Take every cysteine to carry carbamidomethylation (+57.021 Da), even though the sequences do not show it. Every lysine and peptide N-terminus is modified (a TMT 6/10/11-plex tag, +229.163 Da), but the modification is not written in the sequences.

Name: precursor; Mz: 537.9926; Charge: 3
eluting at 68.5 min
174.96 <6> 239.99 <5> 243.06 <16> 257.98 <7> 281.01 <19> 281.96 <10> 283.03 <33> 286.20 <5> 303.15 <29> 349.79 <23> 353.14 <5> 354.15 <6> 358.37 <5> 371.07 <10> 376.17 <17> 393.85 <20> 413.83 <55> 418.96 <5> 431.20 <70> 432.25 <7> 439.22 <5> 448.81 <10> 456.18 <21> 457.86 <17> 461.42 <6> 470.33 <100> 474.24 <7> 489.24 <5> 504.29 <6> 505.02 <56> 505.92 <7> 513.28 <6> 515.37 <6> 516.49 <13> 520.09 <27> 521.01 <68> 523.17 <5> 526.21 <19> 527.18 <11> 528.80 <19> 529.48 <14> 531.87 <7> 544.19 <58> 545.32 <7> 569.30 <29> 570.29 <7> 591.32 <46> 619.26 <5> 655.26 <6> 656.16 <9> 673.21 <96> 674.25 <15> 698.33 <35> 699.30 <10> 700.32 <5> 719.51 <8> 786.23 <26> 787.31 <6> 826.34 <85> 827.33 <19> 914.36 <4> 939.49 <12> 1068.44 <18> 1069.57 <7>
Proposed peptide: LLLEQLEIQQR, 0.99
Formula: C69[13C]4H127N18[15N]O21
Calculated monoisotopic mass: 1610.9558 Da
Share of listed intensity explained: 67%
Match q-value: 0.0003
Order not fixed by the main ion series: L1-L2
Ion assignments:
- 174.96: y1
- 303.15: y2
- 349.79: b4++
- 393.85: y6++
- 413.83: b5++
- 431.20: y3
- 432.25: y3 isotope
- 448.81: y7-H2O++
- 456.18: b2
- 457.86: y7++
- 470.33: b6++
- 513.28: y8-H2O++
- 531.87: p-H2O+++
- 544.19: y4
- 545.32: y4 isotope
- 569.30: b3
- 570.29: b3 isotope
- 591.32: b8++
- 656.16: y5-NH3
- 673.21: y5
- 674.25: y5 isotope
- 698.33: b4
- 699.30: b4 isotope
- 719.51: b10++
- 786.23: y6
- 787.31: y6 isotope
- 826.34: b5
- 827.33: b5 isotope
- 914.36: y7
- 939.49: b6
- 1068.44: b7
- 1069.57: b7 isotope

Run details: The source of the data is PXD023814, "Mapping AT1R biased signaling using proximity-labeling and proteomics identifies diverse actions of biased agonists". Sample source (organism): Homo sapiens. Sample details: material: cells (streptavidin-enriched proximity-labeled proteins); genotype: doxycycline-inducible AT1R-APEX overexpression; extract: biotin-streptavidin enrichment; method: TMT multiplexed labeling, Orbitrap. Enzyme: trypsin. Peptide fragmentation: CID. Expect fragment mass errors of up to 0.5 m/z.